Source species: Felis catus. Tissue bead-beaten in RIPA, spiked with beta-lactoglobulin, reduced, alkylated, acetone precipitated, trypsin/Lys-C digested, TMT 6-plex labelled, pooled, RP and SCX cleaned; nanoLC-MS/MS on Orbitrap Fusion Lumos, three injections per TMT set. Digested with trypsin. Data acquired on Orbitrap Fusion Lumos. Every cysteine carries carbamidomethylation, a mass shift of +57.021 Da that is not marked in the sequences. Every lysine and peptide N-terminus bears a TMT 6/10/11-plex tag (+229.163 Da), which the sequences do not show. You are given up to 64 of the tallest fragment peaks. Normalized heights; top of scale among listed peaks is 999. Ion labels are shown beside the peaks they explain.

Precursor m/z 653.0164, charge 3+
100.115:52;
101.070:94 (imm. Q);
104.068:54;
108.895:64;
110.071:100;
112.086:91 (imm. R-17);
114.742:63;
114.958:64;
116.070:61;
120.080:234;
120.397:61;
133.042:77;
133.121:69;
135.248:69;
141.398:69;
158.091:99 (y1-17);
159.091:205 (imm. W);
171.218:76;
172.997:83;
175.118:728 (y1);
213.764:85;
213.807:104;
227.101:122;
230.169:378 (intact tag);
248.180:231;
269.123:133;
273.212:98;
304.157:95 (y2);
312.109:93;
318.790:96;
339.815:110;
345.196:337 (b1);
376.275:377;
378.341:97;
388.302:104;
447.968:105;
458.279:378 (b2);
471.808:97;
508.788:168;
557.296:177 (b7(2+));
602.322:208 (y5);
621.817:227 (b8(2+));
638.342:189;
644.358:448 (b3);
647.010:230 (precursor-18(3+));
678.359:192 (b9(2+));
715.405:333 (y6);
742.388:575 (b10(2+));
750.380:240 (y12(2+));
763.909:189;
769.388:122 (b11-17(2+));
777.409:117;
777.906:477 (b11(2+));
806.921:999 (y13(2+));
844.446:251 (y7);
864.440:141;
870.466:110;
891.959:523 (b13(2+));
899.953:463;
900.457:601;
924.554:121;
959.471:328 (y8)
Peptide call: DIWPTRDEIQAVER
Match confidence: secure
Theoretical neutral mass: 1956.0268 Da; Mass error: +0.3 ppm; Matched intensity: 60%; From protein: Iron-responsive element-binding protein 1 (ACO1, A0ABI7X6T6); Residues: 621-634; Observed mass: 1956.027 Da; Residues whose order the peaks leave open: P4-R6